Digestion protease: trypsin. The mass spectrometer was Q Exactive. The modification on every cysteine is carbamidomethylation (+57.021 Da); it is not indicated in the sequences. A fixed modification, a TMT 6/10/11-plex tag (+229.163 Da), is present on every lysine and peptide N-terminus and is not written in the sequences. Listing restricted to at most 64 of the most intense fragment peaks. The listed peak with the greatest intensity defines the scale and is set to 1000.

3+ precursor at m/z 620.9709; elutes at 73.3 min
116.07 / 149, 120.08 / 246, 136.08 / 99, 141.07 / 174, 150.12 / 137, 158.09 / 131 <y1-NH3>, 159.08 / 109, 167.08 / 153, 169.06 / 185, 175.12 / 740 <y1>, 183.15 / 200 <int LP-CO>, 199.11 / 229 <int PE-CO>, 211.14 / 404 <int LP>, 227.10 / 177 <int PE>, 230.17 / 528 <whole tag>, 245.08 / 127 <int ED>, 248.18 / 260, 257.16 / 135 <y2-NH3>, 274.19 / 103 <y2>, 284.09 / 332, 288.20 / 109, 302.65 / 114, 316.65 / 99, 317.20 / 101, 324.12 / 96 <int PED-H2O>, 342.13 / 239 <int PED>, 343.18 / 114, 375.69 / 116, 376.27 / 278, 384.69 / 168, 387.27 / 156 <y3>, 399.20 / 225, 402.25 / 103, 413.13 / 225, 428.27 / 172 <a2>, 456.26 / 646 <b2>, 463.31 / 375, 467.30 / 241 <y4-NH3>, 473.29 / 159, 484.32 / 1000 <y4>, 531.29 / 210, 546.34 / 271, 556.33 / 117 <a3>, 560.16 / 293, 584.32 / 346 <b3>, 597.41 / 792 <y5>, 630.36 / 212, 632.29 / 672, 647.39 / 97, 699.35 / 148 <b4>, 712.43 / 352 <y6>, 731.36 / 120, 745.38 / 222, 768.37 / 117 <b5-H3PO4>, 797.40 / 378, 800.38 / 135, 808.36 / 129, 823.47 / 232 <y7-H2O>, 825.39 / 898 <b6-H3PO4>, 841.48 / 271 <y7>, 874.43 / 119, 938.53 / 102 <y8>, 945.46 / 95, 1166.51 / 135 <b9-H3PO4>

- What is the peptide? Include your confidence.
  PEQDS(+79.97)GPEDLPLVR (prob. 99%)

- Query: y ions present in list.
  y1, y2, y3, y4, y5, y6, y7 and y8.

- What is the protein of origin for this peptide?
  Retinoblastoma-associated protein (RB1, P06400), residues 33 to 46.

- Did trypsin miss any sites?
  It has none.

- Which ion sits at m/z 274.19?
  It is y2 at m/z 274.19: the last 2 residues (VR), charge 1+.